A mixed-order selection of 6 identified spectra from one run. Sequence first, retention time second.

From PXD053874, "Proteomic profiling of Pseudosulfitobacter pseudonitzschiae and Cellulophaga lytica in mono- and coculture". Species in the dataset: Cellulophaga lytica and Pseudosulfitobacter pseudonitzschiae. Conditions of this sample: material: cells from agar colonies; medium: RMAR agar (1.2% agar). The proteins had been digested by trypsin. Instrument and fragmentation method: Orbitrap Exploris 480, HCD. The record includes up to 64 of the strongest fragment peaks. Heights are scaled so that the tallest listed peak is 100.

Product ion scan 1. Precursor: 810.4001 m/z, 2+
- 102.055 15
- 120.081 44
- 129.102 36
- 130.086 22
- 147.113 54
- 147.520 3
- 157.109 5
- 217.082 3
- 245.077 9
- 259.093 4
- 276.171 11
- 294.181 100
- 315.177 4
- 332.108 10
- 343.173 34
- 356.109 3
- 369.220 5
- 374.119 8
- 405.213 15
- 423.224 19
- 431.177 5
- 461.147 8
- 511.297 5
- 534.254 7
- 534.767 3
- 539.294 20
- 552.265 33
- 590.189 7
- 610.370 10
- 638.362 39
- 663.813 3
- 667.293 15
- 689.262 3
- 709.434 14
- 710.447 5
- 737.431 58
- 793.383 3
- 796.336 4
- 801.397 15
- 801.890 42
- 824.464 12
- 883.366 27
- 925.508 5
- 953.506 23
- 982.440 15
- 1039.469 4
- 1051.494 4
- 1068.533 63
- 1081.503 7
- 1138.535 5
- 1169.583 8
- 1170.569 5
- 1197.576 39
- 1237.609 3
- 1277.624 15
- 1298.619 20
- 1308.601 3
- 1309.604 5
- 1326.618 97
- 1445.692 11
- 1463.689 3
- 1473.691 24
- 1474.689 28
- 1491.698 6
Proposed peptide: RGEPVVVSEDEEFK, 0.99
Labelled peaks: imm(E) = 102.055, imm(F) = 120.081, y_1-H2O = 129.102, y_1-NH3 = 130.086, y_1 = 147.113, int. SE = 217.082, int. ED = 245.077, int. EE = 259.093, y_2-H2O = 276.171, y_2 = 294.181, a_3 = 315.177, int. SED = 332.108, b_3 = 343.173, int. EDE-H2O = 356.109, b_7++ = 369.220, int. EDE = 374.119, y_3-H2O = 405.213, y_3 = 423.224, int. VSED = 431.177, a_5 = 511.297, y_4-H2O = 534.254, b_10++ = 534.767, b_5 = 539.294, y_4 = 552.265, a_6 = 610.370, b_6 = 638.362, b_12++ = 663.813, y_5 = 667.293, a_7 = 709.434, b_7 = 737.431, y_6 = 796.336, p-H2O++ = 801.397, p-NH3++ = 801.890, b_8 = 824.464, y_7 = 883.366, a_9 = 925.508, b_9 = 953.506, y_8 = 982.440, b_10 = 1068.533, y_9 = 1081.503, a_11 = 1169.583, b_11 = 1197.576, y_11 = 1277.624, a_12 = 1298.619, b_12-H2O = 1308.601, b_12-H2O isotope = 1309.604, b_12 = 1326.618, y_13-H2O = 1445.692, y_13 = 1463.689, b_13 = 1473.691, b_13 isotope = 1474.689
Recorded at 21.0 min

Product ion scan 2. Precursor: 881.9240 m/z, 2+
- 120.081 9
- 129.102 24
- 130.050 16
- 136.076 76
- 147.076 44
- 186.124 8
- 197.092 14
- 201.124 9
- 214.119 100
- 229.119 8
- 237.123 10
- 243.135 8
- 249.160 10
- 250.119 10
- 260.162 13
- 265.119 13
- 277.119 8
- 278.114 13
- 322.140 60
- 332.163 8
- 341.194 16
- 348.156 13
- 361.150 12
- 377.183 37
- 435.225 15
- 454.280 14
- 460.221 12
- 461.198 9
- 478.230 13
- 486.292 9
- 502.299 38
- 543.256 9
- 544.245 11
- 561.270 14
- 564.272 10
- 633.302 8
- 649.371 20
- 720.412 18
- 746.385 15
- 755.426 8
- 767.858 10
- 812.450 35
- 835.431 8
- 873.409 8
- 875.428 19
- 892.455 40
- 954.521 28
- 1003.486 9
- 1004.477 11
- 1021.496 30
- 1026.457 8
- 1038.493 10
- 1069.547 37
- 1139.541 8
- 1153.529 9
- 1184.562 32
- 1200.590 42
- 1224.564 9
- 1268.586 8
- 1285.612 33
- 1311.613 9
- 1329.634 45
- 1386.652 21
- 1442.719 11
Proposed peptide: VNYTTYEGDAFKNLQ, 0.99
Labelled peaks: imm(F) = 120.081, y_1-NH3 = 130.050, imm(Y) = 136.076, y_1 = 147.076, a_2 = 186.124, b_2-NH3 = 197.092, b_2 = 214.119, int. YT-CO = 237.123, y_2-NH3 = 243.135, int. NY-CO = 250.119, y_2 = 260.162, int. YT = 265.119, int. NY = 278.114, b_3 = 377.183, b_4-H2O = 460.221, b_4 = 478.230, y_4 = 502.299, b_5-H2O = 561.270, y_5 = 649.371, y_6 = 720.412, y_7 = 835.431, p-NH3++ = 873.409, y_8-NH3 = 875.428, y_8 = 892.455, y_9-H2O = 1003.486, y_9-NH3 = 1004.477, y_9 = 1021.496, y_10 = 1184.562, y_11-NH3 = 1268.586, y_11 = 1285.612, y_12 = 1386.652
Likely also present: SAYIEMDAAGGMIIGHK (2+), giving b_3 = 322.140, y_3 = 341.194, b_4 = 435.225, y_4 = 454.280, y_7 = 755.426, y_8 = 812.450, y_10 = 954.521, y_11 = 1069.547, y_12 = 1200.590, y_13 = 1329.634, y_14 = 1442.719
Recorded at 31.0 min

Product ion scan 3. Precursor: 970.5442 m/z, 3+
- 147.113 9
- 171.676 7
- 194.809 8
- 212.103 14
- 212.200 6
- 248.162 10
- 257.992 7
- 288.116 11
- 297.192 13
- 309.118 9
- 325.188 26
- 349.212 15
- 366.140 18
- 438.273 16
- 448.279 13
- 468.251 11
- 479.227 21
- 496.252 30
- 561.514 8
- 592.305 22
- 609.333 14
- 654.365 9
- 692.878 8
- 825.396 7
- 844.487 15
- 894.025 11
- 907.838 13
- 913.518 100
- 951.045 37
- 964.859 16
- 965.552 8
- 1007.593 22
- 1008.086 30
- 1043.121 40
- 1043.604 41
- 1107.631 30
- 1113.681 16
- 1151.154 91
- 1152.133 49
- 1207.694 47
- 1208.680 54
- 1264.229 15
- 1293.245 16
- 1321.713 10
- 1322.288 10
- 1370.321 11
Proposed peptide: GNPGGLLSEAINVTNLFVPRGELIVTTK, 0.99
Labelled peaks: y_1 = 147.113, int. NP = 212.103, y_2 = 248.162, b_4-NH3 = 309.118, int. PGGL = 325.188, y_3 = 349.212, b_5-NH3 = 366.140, int. PGGLL = 438.273, y_4 = 448.279, b_6-NH3 = 479.227, b_6 = 496.252, b_7-NH3 = 592.305, b_7 = 609.333, b_9 = 825.396, y_15++ = 844.487, y_16++ = 894.025, y_26+++ = 913.518, y_17++ = 951.045, p-NH3+++ = 964.859, y_18++ = 1007.593, y_18++ isotope = 1008.086, y_19++ = 1043.121, y_20++ = 1107.631, y_10 = 1113.681, y_21++ = 1151.154, y_22++ = 1207.694, y_23++ = 1264.229
Recorded at 55.2 min

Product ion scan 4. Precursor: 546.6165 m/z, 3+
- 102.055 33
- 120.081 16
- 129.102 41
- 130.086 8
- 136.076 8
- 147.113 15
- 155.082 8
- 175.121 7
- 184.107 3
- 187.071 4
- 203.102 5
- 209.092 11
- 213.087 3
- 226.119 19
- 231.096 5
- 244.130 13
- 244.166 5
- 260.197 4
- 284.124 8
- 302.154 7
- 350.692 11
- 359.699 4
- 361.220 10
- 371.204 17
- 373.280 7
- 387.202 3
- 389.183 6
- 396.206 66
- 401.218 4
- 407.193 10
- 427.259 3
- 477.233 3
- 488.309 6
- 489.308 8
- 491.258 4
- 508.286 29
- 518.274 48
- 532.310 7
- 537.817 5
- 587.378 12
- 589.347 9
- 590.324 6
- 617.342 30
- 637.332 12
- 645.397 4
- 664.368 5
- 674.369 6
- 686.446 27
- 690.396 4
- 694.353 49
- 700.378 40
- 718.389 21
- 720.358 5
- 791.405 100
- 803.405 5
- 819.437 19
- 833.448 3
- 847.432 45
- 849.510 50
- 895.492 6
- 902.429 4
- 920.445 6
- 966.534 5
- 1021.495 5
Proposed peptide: RVDFVTEPGEFSVR, 0.99
Labelled peaks: imm(E) = 102.055, b_2-NH3++ = 120.081, int. PG = 155.082, y_1 = 175.121, int. GE = 187.071, int. TE-CO = 203.102, int. TE-H2O = 213.087, int. TE = 231.096, int. EPG = 284.124, b_6-H2O++ = 350.692, b_6++ = 359.699, y_3 = 361.220, b_3 = 371.204, y_7-H2O++ = 387.202, y_7++ = 396.206, int. FVTE = 477.233, y_4-NH3 = 491.258, y_4 = 508.286, b_4 = 518.274, a_5 = 589.347, b_5 = 617.342, y_5 = 637.332, a_6 = 690.396, y_6 = 694.353, b_6-H2O = 700.378, b_6 = 718.389, y_7 = 791.405, a_7 = 819.437, b_7 = 847.432, y_8 = 920.445, y_9 = 1021.495
Likely also present: DKYVVDLLK (2+), giving y_1 = 147.113, b_2 = 244.130, y_2 = 260.197, y_3 = 373.280, b_3 = 407.193, y_4 = 488.309, y_5 = 587.378, y_6 = 686.446, b_6 = 720.358, y_7 = 849.510
Recorded at 28.9 min

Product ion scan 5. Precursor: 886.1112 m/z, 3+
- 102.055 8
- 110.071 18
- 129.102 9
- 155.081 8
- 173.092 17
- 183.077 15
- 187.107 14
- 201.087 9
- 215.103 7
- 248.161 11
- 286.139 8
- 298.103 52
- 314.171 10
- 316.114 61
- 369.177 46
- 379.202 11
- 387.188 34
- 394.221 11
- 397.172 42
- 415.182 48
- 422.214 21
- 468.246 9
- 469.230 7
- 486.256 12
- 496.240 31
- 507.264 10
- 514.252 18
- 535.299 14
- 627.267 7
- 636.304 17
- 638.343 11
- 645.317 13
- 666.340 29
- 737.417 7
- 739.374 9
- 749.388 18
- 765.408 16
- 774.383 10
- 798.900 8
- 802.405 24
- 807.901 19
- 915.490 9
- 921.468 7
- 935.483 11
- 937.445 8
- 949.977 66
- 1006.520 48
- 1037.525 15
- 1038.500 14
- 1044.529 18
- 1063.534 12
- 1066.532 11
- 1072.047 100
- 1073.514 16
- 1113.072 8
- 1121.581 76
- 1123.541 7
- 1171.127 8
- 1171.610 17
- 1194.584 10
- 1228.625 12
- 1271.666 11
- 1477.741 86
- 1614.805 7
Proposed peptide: EADVVMLGNLHPSVQMSVIEQMTK, 0.99
Labelled peaks: a_1 = 102.055, imm(H) = 110.071, y_1-H2O = 129.102, a_2 = 173.092, b_2-H2O = 183.077, int. SV = 187.107, b_2 = 201.087, int. DV = 215.103, y_2 = 248.161, b_3-H2O = 298.103, int. DVV = 314.171, b_3 = 316.114, y_3 = 379.202, a_4 = 387.188, b_4-H2O = 397.172, b_4 = 415.182, int. GNLH = 422.214, y_8++ = 468.246, a_5 = 486.256, b_5-H2O = 496.240, y_4 = 507.264, b_5 = 514.252, y_5 = 636.304, y_13++ = 739.374, y_6 = 749.388, y_14-H2O++ = 798.900, y_14++ = 807.901, y_16++ = 921.468, y_8 = 935.483, y_17++ = 949.977, y_18++ = 1006.520, y_19-NH3++ = 1063.534, y_9 = 1066.532, y_19++ = 1072.047, y_20-NH3++ = 1113.072, y_20++ = 1121.581, y_10 = 1194.584, y_22++ = 1228.625, y_13 = 1477.741, y_14 = 1614.805
Likely also present: VGEGIVGRVVDTLGNPIDGKGPIAGETYEMPLER (4+), giving b_3 = 286.139, y_6 = 774.383, y_7 = 937.445, y_8 = 1038.500
Recorded at 41.8 min

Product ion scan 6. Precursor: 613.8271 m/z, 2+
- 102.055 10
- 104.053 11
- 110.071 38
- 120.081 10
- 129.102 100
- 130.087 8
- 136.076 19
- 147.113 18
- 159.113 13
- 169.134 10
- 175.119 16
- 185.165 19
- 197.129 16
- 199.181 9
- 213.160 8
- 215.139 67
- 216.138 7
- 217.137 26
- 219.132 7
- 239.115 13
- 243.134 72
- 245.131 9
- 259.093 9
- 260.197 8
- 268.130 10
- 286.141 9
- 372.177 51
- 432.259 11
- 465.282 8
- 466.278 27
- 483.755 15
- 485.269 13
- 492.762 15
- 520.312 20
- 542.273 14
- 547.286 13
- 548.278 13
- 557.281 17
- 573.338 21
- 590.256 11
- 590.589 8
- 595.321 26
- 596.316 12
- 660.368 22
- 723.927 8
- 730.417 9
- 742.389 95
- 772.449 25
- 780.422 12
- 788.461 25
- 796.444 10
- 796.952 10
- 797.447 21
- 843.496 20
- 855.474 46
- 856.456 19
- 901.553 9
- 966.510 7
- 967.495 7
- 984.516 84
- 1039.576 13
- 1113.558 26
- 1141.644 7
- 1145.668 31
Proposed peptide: LEEIFEYRK, 0.99
Labelled peaks: imm(E) = 102.055, imm(F) = 120.081, y_1-H2O = 129.102, y_1-NH3 = 130.087, imm(Y) = 136.076, y_1 = 147.113, a_2 = 215.139, b_2 = 243.134, int. EE = 259.093, b_3 = 372.177, y_3 = 466.278, y_7-H2O++ = 483.755, y_7++ = 492.762, y_8-H2O++ = 548.278, y_8++ = 557.281, y_4 = 595.321, y_5 = 742.389, y_6 = 855.474, y_7-H2O = 966.510, y_7-NH3 = 967.495, y_7 = 984.516, y_8 = 1113.558
Likely also present: HTIIATGSKPSTLPFIKLDKER (4+), giving y_1 = 175.119, b_2 = 239.115, y_3 = 432.259, b_4 = 465.282, y_4 = 547.286, y_5 = 660.368, y_6 = 788.461, y_7 = 901.553, y_9 = 1145.668
Recorded at 25.1 min